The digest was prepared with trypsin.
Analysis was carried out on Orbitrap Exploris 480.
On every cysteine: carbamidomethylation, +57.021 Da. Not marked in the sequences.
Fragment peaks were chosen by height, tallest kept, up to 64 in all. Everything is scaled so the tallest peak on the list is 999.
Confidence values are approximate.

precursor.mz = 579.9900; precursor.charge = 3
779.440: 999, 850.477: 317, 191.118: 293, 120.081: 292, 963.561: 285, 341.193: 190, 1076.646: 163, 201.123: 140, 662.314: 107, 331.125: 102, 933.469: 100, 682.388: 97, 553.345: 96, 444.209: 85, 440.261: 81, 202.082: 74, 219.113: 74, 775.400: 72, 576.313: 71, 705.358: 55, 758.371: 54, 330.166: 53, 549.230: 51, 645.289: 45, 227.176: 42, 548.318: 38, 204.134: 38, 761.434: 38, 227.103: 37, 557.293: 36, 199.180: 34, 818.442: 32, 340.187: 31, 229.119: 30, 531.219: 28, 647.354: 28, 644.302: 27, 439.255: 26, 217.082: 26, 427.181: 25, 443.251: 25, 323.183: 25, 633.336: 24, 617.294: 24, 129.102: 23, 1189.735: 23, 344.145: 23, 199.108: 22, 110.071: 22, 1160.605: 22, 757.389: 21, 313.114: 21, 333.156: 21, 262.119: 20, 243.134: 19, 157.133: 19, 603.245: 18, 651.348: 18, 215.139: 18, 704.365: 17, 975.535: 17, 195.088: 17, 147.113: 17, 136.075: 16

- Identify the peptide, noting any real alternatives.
  AFNSEIILAPEIVHGK, 99%

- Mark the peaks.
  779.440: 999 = y7+, 850.477: 317 = y8+, 191.118: 293 = a2+, 120.081: 292 = imm(F), 963.561: 285 = y9+, 341.193: 190 = y3+, 1076.646: 163 = y10+, 201.123: 140 = n/a, 662.314: 107 = b6+, 331.125: 102 = NSE internal, 933.469: 100 = n/a, 682.388: 97 = y6+, 553.345: 96 = y5+, 444.209: 85 = NSEI internal, 440.261: 81 = y4+, 202.082: 74 = NS internal, 219.113: 74 = b2+, 775.400: 72 = b7+, 576.313: 71 = PEIVH internal, 705.358: 55 = n/a, 758.371: 54 = b7-NH3+, 330.166: 53 = SEI internal, 549.230: 51 = b5+, 645.289: 45 = b6-NH3+, 227.176: 42 = II internal, 548.318: 38 = n/a, 204.134: 38 = y2+, 761.434: 38 = y7-H2O+, 227.103: 37 = PE internal, 557.293: 36 = n/a, 199.180: 34 = II-CO internal, 818.442: 32 = n/a, 340.187: 31 = PEI internal, 229.119: 30 = n/a, 531.219: 28 = b5-H2O+, 647.354: 28 = n/a, 644.302: 27 = b6-H2O+, 439.255: 26 = PEIV internal, 217.082: 26 = SE internal, 427.181: 25 = n/a, 443.251: 25 = SEII internal, 323.183: 25 = y3-H2O+, 633.336: 24 = PEIVHG internal, 617.294: 24 = n/a, 129.102: 23 = y1-H2O+, 1189.735: 23 = y11+, 344.145: 23 = n/a, 199.108: 22 = PE-CO internal, 110.071: 22 = imm(H), 1160.605: 22 = n/a, 757.389: 21 = b7-H2O+, 313.114: 21 = NSE-H2O internal, 333.156: 21 = b3+, 262.119: 20 = FN internal, 243.134: 19 = EI internal, 157.133: 19 = n/a, 603.245: 18 = n/a, 651.348: 18 = n/a, 215.139: 18 = EI-CO internal, 704.365: 17 = n/a, 975.535: 17 = n/a, 195.088: 17 = HG internal, 147.113: 17 = y1+, 136.075: 16 = n/a